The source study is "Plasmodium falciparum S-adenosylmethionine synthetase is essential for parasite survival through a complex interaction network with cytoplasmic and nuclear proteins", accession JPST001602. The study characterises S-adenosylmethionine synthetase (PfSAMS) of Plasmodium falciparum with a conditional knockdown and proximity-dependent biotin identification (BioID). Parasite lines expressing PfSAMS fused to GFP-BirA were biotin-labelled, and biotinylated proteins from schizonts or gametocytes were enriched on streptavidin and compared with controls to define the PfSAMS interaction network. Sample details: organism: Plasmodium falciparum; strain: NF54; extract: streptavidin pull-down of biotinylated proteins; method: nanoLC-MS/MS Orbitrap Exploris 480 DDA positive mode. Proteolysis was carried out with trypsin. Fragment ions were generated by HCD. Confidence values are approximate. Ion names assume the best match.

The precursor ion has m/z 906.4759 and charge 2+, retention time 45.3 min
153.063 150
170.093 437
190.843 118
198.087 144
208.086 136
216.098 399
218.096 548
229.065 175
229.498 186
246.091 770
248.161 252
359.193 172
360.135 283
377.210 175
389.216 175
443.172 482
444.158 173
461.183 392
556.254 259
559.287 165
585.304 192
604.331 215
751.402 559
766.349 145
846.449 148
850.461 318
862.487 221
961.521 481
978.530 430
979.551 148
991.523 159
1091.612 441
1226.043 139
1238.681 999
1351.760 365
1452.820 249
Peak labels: internal NT-H2O = 198.087, internal NT = 216.098, a2 = 218.096, b2-NH3 = 229.065, b2 = 246.091, y2 = 248.161, y3-H2O = 359.193, b3 = 360.135, b4-H2O = 443.172, b4-NH3 = 444.158, b4 = 461.183, b5-H2O = 556.254, y5 = 604.331, y6 = 751.402, y7 = 850.461, y8 = 978.530, y9 = 1091.612, y10 = 1238.681, y11 = 1351.760, y12 = 1452.820
Best candidate: NMNTIFLQVFNIETK, secure, 99%
Modified residues: none
Monoisotopic mass: 1810.9288 Da
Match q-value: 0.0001
Neutral mass: 1810.937 Da
Order not shown by the fragments: N1-M2, N11-E13, T14-K15